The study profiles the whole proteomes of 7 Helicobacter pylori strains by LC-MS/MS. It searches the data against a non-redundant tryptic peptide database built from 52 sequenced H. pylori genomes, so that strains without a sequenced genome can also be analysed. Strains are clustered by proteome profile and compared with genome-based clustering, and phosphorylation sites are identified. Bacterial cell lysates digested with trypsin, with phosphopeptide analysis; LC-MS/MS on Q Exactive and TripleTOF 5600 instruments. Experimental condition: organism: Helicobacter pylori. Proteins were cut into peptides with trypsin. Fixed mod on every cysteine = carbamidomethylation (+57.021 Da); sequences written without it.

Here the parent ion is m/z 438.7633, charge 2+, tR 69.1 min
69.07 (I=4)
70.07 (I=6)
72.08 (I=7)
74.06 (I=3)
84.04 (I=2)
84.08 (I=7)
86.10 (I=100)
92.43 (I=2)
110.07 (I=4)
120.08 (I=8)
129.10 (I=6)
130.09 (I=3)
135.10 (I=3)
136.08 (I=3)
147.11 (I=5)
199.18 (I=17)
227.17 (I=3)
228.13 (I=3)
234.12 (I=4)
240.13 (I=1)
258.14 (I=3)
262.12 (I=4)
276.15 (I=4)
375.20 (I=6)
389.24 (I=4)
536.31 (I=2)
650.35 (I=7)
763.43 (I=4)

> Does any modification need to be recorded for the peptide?
No modifications to list.

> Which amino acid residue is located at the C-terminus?
K, lysine.

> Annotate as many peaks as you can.
147.11 → y1 +K
276.15 → y2 +E
389.24 → y3 +L
536.31 → y4 +F
650.35 → y5 +N
763.43 → y6 +L
227.17 → b2 +IL
129.10 → y1-18
130.09 → y1-17
258.14 → y2-18
199.18 → a2
228.13 → internal LN
234.12 → internal NF-28
262.12 → internal NF
375.20 → internal LNF
84.04 → immonium E-18
84.08 → immonium K-17
86.10 → immonium L/I
120.08 → immonium F

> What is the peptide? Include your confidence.
ILNFLEK
Reliability: 90%
Not ruled out: LINFLEK (confidence 10%)